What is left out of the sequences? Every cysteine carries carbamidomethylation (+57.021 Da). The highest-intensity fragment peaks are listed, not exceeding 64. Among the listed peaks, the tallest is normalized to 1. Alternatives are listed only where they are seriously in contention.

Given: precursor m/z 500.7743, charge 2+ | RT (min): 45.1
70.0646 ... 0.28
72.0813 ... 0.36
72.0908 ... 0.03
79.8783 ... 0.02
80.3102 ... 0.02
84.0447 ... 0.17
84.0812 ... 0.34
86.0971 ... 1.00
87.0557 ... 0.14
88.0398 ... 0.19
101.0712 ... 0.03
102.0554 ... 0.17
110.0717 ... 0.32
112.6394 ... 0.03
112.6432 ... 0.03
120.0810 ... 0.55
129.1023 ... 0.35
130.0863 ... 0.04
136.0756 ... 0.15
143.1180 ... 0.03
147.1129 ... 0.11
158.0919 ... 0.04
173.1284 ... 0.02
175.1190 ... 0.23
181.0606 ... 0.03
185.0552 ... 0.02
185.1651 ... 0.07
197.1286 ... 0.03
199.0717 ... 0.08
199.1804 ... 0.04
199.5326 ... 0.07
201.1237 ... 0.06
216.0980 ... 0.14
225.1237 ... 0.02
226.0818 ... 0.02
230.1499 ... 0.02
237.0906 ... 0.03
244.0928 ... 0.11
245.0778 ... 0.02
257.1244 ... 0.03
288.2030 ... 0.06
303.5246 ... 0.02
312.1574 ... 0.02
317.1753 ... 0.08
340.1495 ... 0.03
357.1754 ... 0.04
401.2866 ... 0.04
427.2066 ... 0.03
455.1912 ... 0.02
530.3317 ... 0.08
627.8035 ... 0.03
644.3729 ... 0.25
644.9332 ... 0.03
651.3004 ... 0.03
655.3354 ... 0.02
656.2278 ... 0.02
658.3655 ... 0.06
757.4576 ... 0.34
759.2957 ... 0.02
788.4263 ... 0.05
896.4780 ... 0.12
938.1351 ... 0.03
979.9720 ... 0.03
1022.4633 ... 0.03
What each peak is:
84.04: imm. E-H2O
86.10: imm. L/I
87.06: a1
102.06: imm. E
158.09: y1-NH3
175.12: y1
216.10: a2
226.08: b2-H2O
244.09: b2
288.20: y2
340.15: b3-NH3
357.18: b3
401.29: y3
530.33: y4
644.37: y5
757.46: y6
Best candidate: NELNELIR
Est. probability: 0.99
Modifications: none
Calculated mass: 999.5349 Da
Precursor mass error: -0.9 ppm
Bond coverage: 6 of 7
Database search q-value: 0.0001
Order taken from the database: N1-E2

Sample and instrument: The sample material stems from Schistosoma mansoni. Experimental condition: material: esophageal fragment; time: adult, 45 days after mouse infection. The proteins underwent trypsin digestion.